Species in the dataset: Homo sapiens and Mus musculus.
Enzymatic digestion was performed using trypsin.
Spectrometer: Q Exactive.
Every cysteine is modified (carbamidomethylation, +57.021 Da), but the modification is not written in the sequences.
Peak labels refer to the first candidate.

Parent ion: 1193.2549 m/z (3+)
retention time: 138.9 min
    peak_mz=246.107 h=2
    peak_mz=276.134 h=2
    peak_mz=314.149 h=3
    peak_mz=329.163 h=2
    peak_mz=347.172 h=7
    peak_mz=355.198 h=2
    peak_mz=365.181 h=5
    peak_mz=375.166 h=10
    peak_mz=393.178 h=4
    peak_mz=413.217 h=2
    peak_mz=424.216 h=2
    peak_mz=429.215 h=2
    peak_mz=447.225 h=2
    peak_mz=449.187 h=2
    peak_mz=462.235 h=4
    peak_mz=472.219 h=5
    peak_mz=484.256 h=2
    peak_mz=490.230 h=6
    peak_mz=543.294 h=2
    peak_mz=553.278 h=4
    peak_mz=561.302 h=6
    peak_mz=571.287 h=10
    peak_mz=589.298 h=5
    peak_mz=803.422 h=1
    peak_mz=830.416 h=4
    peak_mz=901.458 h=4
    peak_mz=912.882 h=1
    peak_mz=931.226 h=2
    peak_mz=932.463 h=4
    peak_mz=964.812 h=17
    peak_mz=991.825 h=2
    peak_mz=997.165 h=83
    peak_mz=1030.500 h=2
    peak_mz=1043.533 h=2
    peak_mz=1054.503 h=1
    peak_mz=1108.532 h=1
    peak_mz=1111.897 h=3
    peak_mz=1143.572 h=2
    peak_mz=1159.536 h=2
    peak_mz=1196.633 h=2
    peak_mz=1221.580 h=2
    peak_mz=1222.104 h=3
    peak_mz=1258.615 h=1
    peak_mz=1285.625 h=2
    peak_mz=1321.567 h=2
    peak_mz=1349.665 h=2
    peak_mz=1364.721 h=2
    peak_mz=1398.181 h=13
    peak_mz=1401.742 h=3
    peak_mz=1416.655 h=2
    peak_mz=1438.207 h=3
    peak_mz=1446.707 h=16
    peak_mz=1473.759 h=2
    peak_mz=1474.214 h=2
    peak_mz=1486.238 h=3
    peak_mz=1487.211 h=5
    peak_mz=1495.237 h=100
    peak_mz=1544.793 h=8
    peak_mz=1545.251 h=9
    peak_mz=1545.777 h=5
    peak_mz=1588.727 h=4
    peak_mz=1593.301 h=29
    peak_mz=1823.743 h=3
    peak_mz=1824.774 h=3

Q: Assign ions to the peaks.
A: 246.107: b3 | 329.163: WAA internal | 365.181: a4 | 375.166: b4-H2O | 393.178: b4 | 462.235: a5 | 472.219: b5-H2O | 490.230: b5 | 561.302: a6 | 571.287: b6-H2O | 589.298: b6 | 830.416: y7 | 901.458: y8 | 1030.500: y9 | 1043.533: y19++ | 1143.572: y21++ | 1159.536: y10 | 1221.580: y23++ | 1285.625: y24++ | 1349.665: y26++ | 1398.181: y27++ | 1416.655: y13 | 1438.207: y28-NH3++ | 1446.707: y28++ | 1486.238: y29-H2O++ | 1495.237: y29++ | 1544.793: y30++ | 1588.727: y15 | 1593.301: y31++

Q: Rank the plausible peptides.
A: ASSFPVPPPGAQGVAELLRDATGAEEEAPWAATER, 99%

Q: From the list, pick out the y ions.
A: y7, y8, y9, y10, y13, y15, y19, y21, y23, y24, y26, y27, y28, y29, y30 and y31.

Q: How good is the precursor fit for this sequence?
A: Since the calculated m/z is 1193.2568, the error works out to -1.6 ppm.